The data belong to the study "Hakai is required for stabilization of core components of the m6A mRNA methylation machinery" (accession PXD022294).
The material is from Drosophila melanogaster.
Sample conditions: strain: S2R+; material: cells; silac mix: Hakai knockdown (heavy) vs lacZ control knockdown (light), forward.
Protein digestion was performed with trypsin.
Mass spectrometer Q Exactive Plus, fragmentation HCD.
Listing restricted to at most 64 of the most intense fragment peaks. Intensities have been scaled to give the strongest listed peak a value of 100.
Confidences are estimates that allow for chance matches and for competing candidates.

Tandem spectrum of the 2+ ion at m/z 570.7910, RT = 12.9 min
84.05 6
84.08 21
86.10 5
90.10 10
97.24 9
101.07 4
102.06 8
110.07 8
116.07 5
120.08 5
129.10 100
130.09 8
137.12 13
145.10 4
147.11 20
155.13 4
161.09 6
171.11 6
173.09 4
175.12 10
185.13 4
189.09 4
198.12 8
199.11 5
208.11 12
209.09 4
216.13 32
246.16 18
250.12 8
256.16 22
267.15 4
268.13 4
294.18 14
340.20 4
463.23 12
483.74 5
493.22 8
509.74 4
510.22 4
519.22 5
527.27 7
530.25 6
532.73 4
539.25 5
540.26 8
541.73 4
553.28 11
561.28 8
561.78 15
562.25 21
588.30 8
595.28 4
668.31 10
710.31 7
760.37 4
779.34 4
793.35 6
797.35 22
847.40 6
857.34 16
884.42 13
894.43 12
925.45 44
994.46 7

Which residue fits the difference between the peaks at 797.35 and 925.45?
The peaks are 128.10 apart, matching lysine (K) with residue mass 128.09.

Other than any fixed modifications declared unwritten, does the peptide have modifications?
No, nothing to report.

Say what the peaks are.
| m/z | ion |
|---|---|
| 84.05 | imm E-H2O |
| 84.08 | imm K-NH3 |
| 101.07 | imm Q |
| 102.06 | imm E |
| 120.08 | imm F |
| 129.10 | y_1-H2O+ |
| 130.09 | y_1-NH3+ |
| 147.11 | y_1+ |
| 198.12 | b_2-H2O+ |
| 199.11 | b_2-NH3+ |
| 216.13 | b_2+ |
| 294.18 | y_2+ |
| 463.23 | y_7++ |
| 527.27 | y_8++ |
| 553.28 | y_4+ |
| 561.78 | parent-H2O++ |
| 588.30 | b_5+ |
| 668.31 | y_5+ |
| 779.34 | y_6-H2O+ |
| 797.35 | y_6+ |
| 847.40 | b_7+ |
| 925.45 | y_7+ |
| 994.46 | b_8+ |

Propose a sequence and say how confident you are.
SKKEDQMFK
Posterior probability: 99%
Also possible: none found